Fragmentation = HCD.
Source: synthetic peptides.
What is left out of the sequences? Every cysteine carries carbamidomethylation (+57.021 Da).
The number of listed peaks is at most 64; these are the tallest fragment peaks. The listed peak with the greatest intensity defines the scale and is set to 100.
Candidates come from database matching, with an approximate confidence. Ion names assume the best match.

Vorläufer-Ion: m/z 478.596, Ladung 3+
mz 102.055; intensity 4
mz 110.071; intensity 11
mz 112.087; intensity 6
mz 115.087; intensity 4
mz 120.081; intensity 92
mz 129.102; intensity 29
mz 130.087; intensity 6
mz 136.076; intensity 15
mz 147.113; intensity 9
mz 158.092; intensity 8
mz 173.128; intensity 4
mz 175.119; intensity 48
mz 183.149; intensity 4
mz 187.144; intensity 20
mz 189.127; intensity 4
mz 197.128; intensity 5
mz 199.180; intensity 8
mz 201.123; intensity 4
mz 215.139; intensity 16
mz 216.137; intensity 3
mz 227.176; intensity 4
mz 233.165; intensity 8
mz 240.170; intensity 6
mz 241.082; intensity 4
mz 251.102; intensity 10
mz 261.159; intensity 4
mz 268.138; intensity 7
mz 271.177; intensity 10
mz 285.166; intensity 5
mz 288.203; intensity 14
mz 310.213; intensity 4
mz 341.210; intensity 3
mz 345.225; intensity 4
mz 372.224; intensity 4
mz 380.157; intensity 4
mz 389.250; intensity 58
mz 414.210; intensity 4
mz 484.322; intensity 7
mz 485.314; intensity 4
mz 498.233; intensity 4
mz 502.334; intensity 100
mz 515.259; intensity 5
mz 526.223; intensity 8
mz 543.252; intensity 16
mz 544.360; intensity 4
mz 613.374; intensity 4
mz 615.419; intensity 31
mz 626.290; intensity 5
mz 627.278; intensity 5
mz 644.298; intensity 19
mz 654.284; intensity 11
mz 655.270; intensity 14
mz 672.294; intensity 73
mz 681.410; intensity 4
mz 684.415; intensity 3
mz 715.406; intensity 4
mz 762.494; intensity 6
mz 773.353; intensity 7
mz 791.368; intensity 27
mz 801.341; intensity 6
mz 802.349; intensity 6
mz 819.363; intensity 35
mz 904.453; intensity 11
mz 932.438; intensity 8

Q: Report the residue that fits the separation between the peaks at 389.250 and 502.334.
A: The step is 113.084; leucine or isoleucine (L/I) has residue mass 113.084 and matches it.

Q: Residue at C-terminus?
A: Arginine [R].

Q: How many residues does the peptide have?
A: Number of residues: 11.

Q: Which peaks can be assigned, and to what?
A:
| m/z | ion |
|---|---|
| 175.12 | y_1 |
| 288.20 | y_2 |
| 389.25 | y_3 |
| 502.33 | y_4 |
| 615.42 | y_5 |
| 762.49 | y_6 |
| 285.17 | b_2 |
| 414.21 | b_3 |
| 543.25 | b_4 |
| 672.29 | b_5 |
| 819.36 | b_6 |
| 932.44 | b_7 |
| 158.09 | y_1-NH3 |
| 271.18 | y_2-NH3 |
| 372.22 | y_3-NH3 |
| 484.32 | y_4-H2O |
| 268.14 | b_2-NH3 |
| 526.22 | b_4-NH3 |
| 654.28 | b_5-H2O |
| 655.27 | b_5-NH3 |
| 515.26 | a_4 |
| 644.30 | a_5 |
| 791.37 | a_6 |
| 904.45 | a_7 |
| 187.14 | internal-LT-CO |
| 197.13 | internal-LT-H2O |
| 199.18 | internal-LL-CO |
| 215.14 | internal-LT |
| 227.18 | internal-LL |
| 233.17 | internal-FL-CO |
| 261.16 | internal-FL |
| 102.06 | imm(E) |
| 112.09 | imm(R-NH3) |
| 120.08 | imm(F) |

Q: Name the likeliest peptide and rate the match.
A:
1. QREEEFLLTIR (99%)